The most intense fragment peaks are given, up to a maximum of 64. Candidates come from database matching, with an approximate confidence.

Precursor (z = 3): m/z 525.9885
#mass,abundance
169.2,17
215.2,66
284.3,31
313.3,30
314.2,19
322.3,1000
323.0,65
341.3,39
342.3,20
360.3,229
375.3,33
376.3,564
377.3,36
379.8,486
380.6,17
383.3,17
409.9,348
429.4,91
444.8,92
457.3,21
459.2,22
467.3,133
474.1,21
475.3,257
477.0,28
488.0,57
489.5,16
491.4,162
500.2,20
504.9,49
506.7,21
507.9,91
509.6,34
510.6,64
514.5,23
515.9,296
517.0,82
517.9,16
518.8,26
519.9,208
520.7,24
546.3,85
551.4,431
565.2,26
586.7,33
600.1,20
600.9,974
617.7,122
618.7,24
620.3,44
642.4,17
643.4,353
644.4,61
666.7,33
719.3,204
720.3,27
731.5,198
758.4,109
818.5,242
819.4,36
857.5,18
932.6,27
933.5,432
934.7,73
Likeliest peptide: [TMT6plex]-VQYVVDPAVK[TMT6plex]
Probability: 99%
Modifications: a TMT 6/10/11-plex tag on the N-terminus and a TMT 6/10/11-plex tag on K10; Calculated mass: 1574.9438 Da; Bond coverage: 7 of 9; From protein: Anaphase-promoting complex subunit 1 (Anapc1, P53995); Location: 236-245; Protein's organism: Mus musculus; Observed mass: 1574.944 Da; Order not fixed by the main ion series: V1-Y3
Identified fragments: y1 = 376.3; y2 = 475.3; y3 = 546.3; y4 = 643.4; y4++ = 322.3; y5 = 758.4; y5++ = 379.8; y6 = 857.5; y6++ = 429.4; b3 = 620.3; b4 = 719.3; b4++ = 360.3; b5 = 818.5; b5++ = 409.9; b6 = 933.5; b6++ = 467.3; b7++ = 515.9; b8++ = 551.4; b9++ = 600.9; b7-H2O++ = 506.7; precursor-H2O+++ = 519.9; y1 13C = 377.3; y4 13C = 644.4; b4 13C = 720.3; b5 13C = 819.4; b6 13C = 934.7

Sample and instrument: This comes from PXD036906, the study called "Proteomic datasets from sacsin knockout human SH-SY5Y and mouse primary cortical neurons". The sample under study is from Mus musculus. Digestion enzyme: trypsin. Fragmentation mode: CID. Fragments were measured at unit resolution, so match them within 0.5 m/z.